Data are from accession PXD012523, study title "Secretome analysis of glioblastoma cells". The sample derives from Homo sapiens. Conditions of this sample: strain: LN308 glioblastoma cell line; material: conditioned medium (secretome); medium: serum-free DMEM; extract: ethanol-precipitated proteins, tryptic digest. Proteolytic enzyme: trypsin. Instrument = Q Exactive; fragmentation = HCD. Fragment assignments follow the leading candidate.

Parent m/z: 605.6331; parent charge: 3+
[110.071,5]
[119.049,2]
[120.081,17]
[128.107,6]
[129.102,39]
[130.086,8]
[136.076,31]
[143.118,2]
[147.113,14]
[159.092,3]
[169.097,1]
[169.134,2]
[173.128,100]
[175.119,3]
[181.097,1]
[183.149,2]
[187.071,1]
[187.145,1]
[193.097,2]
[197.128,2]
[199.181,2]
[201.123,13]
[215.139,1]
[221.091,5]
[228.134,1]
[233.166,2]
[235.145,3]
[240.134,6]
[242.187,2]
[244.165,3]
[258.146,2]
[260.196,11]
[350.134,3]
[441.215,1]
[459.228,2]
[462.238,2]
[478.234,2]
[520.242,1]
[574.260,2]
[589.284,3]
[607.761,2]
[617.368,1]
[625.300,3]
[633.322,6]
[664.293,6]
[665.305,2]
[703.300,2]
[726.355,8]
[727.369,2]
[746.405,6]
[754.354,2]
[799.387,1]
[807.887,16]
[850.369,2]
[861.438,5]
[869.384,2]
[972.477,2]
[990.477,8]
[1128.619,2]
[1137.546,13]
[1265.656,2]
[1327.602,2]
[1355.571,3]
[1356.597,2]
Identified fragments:
147.11	y1 +K
260.20	y2 +L
187.15	y3(2+) +I
617.37	y5 +N(-17.03)F
746.41	y6 +E
861.44	y7 +D
990.48	y8 +E
1137.55	y9 +F
633.32	y10(2+) +K
726.36	y12(2+) +GE
807.89	y13(2+) +Y
201.12	b2 +SI
129.10	y1-H2O
130.09	y1-NH3
242.19	y2-H2O
173.13	a2
187.07	internal GE
193.10	internal YG-CO
221.09	internal YG
240.13	internal EK-H2O
258.15	internal EK
350.13	internal YGE
462.24	internal GEKF
520.24	internal KFED
120.08	immonium F
136.08	immonium Y
Leading candidate: SIYGEKFEDEN(-17.03)FILK
ID confidence: 0.70
Observed mass: 1813.877 Da